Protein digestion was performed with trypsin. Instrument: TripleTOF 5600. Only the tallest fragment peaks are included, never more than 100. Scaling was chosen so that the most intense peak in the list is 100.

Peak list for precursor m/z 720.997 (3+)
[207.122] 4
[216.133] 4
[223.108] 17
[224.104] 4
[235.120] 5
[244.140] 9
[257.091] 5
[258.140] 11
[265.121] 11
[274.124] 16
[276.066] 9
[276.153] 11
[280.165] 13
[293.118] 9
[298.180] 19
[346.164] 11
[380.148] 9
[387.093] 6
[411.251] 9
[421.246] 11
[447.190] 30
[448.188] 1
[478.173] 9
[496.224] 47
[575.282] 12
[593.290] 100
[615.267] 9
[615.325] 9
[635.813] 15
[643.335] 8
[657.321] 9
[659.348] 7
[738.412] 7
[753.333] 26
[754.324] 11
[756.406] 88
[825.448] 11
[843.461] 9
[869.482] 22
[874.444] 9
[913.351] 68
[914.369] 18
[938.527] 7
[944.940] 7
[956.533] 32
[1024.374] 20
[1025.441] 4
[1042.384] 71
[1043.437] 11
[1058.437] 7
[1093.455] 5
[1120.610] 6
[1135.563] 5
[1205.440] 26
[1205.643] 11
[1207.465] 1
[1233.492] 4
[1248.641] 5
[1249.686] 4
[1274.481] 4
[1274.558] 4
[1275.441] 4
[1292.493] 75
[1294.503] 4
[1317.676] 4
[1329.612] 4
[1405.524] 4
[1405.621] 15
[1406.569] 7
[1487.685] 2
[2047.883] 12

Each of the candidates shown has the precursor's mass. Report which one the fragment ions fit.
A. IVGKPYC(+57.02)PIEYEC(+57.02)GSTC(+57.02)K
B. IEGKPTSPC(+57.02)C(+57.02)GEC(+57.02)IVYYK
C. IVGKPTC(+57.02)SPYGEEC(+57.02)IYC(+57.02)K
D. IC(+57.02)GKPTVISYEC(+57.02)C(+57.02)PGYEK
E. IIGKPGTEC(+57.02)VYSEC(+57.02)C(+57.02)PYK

D fits best.

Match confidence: 0.99
Fragment assignments: [(593.290, "y5"), (756.406, "b7"), (1292.493, "y10"), (1042.384, "y8"), (913.351, "y7"), (956.533, "b9"), (753.333, "y6"), (1205.440, "y9"), (869.482, "b8"), (1024.374, "y8-H2O"), (274.124, "b2"), (575.282, "y5-H2O"), (2047.883, "y17"), (258.140, "y2-H2O"), (276.153, "y2"), (478.173, "C(+57.02)PGY internal"), (938.527, "b9-H2O"), (1248.641, "b11"), (1274.481, "y10-H2O"), (1275.441, "y10-NH3")]